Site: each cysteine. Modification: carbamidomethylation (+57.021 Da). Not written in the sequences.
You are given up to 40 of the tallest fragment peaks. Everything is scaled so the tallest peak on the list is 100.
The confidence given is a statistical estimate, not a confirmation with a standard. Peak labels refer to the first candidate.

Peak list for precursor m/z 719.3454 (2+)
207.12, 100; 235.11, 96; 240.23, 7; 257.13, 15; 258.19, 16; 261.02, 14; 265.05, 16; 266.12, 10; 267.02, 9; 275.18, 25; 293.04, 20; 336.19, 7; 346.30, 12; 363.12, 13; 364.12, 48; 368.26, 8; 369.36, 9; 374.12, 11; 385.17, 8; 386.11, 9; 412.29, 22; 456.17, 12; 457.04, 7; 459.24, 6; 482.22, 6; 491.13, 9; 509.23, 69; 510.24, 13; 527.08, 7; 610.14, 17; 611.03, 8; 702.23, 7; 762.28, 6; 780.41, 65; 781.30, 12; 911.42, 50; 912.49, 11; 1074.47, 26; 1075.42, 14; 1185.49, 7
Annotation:
275.18 → y(2) +QK
412.29 → y(3) +H
509.23 → y(4) +P
780.41 → y(7) +GLT
911.42 → y(8) +M
456.17 → y(8)(2+)
1074.47 → y(9) +Y
235.11 → b(2) +AY
364.12 → b(3) +E
527.08 → b(4) +Y
257.13 → y(2)-H2O
258.19 → y(2)-NH3
762.28 → y(7)-H2O
1185.49 → y(10)-H2O
207.12 → a(2)
336.19 → a(3)
510.24 → y(4) isotope
781.30 → y(7) isotope
912.49 → y(8) isotope
1075.42 → y(9) isotope
Possible identities:
1. AYEYMGLTPHQK (confidence 0.99)
Error: +0.3 ppm | Share of listed intensity explained: 75% | Cleavages seen: 7 of 11 | Protein match: 3-isopropylmalate dehydratase large subunit (leuC, P80858) | Position in protein: 322-333 | Taxon: Bacillus subtilis

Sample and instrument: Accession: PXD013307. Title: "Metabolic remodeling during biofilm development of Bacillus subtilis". Material from Bacillus subtilis subsp. subtilis NCIB 3610 = ATCC 6051 = DSM 10 was analysed. Time-resolved study of metabolic remodeling during pellicle biofilm development in Bacillus subtilis, combining metabolomics, transcriptomics and proteomics. Biofilm cells were sampled at time points from 8 to 32 hours of growth; these runs are proteomic analyses of late biofilm time points. Sample details: strain: NCIB 3610; material: pellicle biofilm cells; time: 28 h. Proteolysis: trypsin. MS2 fragmentation method: HCD. Low-resolution MS/MS; allow 0.5 m/z on fragment masses.